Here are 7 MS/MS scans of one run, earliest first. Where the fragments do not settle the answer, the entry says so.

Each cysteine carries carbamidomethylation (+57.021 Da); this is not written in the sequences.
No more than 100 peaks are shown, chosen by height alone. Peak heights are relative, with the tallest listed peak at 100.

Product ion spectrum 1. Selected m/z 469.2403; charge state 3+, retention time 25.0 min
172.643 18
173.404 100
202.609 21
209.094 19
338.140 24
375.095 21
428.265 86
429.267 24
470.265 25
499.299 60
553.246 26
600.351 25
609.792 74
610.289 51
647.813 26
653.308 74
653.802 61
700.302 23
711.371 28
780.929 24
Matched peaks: no assignments
Top candidate: unidentified

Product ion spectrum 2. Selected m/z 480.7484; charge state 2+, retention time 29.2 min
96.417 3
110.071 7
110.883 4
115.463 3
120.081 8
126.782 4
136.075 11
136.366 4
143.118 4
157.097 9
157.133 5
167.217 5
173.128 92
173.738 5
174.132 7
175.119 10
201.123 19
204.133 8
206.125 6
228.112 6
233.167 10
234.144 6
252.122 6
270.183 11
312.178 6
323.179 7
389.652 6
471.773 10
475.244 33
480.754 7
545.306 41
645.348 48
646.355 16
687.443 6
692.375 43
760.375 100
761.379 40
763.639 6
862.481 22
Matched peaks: no assignments
Top candidate: no confident match

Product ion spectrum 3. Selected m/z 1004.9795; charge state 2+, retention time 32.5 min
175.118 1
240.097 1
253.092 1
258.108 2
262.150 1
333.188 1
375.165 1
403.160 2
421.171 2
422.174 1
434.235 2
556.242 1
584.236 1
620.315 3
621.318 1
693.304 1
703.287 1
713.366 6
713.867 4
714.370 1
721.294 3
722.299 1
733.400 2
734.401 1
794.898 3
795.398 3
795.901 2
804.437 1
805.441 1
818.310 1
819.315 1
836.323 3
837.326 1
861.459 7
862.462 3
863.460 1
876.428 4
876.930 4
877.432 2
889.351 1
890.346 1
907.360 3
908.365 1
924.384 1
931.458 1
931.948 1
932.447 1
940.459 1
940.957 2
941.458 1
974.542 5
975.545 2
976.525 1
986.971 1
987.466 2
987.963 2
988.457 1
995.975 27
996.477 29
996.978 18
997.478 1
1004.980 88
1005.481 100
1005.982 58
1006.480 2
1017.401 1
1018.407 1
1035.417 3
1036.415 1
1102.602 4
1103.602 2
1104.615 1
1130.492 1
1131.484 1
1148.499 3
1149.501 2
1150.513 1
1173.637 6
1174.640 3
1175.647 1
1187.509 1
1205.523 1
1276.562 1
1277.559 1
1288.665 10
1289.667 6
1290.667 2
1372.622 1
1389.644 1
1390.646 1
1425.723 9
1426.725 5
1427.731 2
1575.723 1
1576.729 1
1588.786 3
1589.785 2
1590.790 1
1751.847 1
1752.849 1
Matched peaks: no assignments
Top candidate: no confident match

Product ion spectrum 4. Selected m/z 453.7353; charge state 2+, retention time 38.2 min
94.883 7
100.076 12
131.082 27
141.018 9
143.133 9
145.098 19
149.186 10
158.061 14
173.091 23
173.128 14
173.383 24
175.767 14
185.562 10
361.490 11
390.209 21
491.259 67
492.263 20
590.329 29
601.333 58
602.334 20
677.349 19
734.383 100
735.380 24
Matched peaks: no assignments
Top candidate: no peptide assigned

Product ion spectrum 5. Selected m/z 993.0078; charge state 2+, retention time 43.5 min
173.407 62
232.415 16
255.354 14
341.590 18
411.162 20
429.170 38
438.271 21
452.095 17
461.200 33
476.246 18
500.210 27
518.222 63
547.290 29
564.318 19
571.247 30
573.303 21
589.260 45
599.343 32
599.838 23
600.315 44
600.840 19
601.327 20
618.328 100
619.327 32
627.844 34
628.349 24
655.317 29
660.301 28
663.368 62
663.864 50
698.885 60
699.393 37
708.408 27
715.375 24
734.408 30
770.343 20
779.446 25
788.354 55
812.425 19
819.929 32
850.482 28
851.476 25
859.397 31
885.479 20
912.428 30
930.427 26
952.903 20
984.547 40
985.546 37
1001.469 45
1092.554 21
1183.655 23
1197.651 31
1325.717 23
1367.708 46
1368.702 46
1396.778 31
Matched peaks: no assignments
Top candidate: unidentified

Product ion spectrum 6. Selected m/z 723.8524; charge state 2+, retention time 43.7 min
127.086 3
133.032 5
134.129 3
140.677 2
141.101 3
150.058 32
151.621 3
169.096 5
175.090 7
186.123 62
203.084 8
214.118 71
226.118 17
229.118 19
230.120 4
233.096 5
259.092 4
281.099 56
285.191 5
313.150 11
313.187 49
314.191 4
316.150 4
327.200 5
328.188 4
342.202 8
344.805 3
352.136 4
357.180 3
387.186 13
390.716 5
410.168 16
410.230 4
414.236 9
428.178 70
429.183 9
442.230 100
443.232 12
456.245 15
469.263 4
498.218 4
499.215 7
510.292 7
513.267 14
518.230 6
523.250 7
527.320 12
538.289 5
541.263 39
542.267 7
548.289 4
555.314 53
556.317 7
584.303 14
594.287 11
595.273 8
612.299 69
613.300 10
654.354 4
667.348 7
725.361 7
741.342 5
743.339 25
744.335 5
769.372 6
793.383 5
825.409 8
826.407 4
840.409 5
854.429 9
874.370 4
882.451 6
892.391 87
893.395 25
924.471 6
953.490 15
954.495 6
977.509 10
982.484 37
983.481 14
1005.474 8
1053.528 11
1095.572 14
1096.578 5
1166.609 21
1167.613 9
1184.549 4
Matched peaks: no assignments
Top candidate: unidentified

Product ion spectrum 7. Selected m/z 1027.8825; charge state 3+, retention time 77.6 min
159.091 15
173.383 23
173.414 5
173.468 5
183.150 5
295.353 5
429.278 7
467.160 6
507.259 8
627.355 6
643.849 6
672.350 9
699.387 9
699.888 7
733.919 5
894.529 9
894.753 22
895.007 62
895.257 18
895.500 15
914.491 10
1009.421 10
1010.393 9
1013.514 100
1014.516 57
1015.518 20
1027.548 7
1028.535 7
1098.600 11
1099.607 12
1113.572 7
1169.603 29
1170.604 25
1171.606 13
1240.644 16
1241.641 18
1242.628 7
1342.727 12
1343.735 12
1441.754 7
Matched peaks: 1013.514: y9; 507.259: y9²⁺; 1169.603: y11; 1240.644: y12; 627.355: b6; 914.491: b8; 1342.727: b12; 159.091: W immonium; 1014.516: y9 iso1; 1015.518: y9 iso2; 1170.604: y11 iso1; 1171.606: y11 iso2; 1241.641: y12 iso1; 1343.735: b12 iso1
Top candidate: LMPITAWTMIIAWLSIAGVPPFSGFFSK [low, 60%]

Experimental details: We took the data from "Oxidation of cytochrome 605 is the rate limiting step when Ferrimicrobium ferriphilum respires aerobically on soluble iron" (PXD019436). Material from Ferrimicrobium acidiphilum DSM 19497 was analysed. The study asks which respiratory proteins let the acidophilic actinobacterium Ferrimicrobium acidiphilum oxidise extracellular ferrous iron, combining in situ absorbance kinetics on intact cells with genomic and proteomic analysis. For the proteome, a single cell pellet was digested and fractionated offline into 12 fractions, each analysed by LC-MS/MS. Recorded for this sample: strain: DSM 19497; material: cells. Proteins were subjected to digestion with trypsin. Measured on Orbitrap Fusion (HCD).